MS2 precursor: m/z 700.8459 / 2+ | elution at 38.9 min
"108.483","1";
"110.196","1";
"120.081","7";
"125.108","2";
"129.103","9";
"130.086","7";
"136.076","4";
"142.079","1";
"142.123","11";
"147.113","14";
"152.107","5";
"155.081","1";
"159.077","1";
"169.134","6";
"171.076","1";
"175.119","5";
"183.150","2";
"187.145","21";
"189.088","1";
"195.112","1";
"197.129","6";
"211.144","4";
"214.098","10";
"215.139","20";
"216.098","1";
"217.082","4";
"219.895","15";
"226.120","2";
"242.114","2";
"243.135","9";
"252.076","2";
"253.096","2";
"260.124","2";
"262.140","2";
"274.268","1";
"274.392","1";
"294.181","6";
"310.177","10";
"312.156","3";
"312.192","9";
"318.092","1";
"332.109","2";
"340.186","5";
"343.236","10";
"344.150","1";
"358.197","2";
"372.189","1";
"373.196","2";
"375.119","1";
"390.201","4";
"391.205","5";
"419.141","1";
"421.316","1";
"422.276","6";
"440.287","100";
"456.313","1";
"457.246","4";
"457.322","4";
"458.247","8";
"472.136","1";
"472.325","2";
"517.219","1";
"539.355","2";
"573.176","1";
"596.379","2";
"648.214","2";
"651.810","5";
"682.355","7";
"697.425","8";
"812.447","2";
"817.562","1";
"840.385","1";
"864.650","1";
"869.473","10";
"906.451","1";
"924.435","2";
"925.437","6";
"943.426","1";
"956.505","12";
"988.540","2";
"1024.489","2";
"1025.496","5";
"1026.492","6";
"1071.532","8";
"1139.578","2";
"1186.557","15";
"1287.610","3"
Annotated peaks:
147.113: y1 +K
343.236: y3 +PV
440.287: y4 +P
539.355: y5 +V
596.379: y6 +G
697.425: y7 +T
812.447: y8 +D
869.473: y9 +G
956.505: y10 +S
1071.532: y11 +D
1186.557: y12 +D
1287.610: y13 +T
215.139: b2 +LT
129.103: y1-H2O
130.086: y1-NH3
422.276: y4-H2O
197.129: b2-H2O
312.156: b3-H2O
187.145: a2
159.077: internal-TG
189.088: internal-TD-CO
195.112: internal-PP
217.082: internal-TD
294.181: internal-VPP
318.092: internal-DDS
332.109: internal-TDD
419.141: internal-TDDS
Best candidate: LTDDSGDTGVPPVK 0.99
PTMs: none
Chemical formula: C59H97N15O24
Calculated mass: 1399.6831 Da
Error: -4.2 ppm
Share of listed intensity explained: 57%
Bonds covered: 12 of 13
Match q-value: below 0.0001
From protein: Imaginal disk growth factor 6 (Idgf6, Q23997)
Residues: 315-328
Stretches of unproven order: P12-V13

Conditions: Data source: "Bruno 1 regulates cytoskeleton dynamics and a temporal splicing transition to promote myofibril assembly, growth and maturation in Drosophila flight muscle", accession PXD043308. Sample: Drosophila melanogaster. The sample: material: flight muscle. Protease used: trypsin. Acquisition details: instrument Q Exactive HF, fragmentation HCD.